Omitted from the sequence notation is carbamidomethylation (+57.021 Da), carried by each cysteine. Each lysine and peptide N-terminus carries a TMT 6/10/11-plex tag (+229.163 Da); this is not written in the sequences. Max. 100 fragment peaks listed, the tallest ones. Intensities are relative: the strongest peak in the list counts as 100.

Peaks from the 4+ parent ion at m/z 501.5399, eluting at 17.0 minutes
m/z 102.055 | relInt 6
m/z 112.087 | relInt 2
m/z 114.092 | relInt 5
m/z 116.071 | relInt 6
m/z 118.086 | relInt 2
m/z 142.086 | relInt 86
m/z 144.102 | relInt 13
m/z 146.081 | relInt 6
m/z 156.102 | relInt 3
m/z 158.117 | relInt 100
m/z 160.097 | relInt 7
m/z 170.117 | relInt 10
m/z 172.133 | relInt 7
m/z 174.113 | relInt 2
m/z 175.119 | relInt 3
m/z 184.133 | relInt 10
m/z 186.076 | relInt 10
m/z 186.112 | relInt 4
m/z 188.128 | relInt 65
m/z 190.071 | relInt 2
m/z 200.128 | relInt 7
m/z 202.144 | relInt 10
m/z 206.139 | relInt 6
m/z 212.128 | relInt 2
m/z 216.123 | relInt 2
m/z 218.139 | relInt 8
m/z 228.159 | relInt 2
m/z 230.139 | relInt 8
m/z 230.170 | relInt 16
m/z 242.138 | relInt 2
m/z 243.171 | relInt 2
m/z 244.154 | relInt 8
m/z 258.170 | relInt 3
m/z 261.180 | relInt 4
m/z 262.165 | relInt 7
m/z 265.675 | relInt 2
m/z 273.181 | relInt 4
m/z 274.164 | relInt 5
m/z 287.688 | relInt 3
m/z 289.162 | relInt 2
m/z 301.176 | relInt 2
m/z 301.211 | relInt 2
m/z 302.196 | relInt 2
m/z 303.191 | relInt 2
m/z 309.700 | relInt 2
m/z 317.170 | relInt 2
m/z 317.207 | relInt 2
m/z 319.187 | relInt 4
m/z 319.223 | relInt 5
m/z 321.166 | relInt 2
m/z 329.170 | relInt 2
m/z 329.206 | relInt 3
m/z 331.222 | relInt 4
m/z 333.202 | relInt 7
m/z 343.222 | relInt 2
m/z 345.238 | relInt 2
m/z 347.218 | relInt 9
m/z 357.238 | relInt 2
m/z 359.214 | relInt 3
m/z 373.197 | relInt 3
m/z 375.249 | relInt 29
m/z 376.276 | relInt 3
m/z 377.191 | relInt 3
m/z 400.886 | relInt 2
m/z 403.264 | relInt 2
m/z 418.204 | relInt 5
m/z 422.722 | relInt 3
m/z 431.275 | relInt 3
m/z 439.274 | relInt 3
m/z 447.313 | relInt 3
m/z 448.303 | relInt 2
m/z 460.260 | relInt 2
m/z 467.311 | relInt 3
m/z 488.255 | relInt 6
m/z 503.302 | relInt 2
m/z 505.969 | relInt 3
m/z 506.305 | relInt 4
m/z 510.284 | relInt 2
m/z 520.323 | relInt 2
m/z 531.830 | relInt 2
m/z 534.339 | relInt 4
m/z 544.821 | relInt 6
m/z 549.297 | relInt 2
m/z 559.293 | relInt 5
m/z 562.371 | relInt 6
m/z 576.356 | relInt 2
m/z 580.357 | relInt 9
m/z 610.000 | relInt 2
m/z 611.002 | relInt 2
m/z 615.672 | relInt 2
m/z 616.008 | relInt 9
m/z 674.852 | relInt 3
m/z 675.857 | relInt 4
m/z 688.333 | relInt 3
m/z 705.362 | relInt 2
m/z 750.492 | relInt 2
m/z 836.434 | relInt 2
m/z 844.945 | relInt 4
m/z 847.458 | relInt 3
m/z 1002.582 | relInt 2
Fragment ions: y1 at 376.28; y2 at 447.31; y3 at 576.36; y4^2 at 467.31; y5^2 at 531.83; y6^2 at 580.36; y7^3 at 439.27; y9^3 at 505.97; b1 at 359.21; b2 at 488.26; b3 at 559.29; b4 at 688.33; b5^2 at 422.72; a1 at 331.22; a2 at 460.26; immonium E at 102.06; immonium R-NH3 at 112.09; cleaved tag at 230.17; y9^3 13C at 506.31
Rank 1: EEAERPEKEAK
Assignment confidence: 0.90
Formula: C78[13C]12H150N19[15N]3O28
Calculated monoisotopic mass: 2002.1304 Da
Bond coverage: 10 of 10
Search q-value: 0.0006
Protein: Glucosidase 2 subunit beta (Prkcsh, O08795)
Neutral mass: 2002.130 Da
Residues whose order the peaks leave open: none

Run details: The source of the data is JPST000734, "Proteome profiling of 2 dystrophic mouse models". The sample material stems from Mus musculus. Digest: trypsin. The mass spectrometer used was Q Exactive, with HCD as the fragmentation method.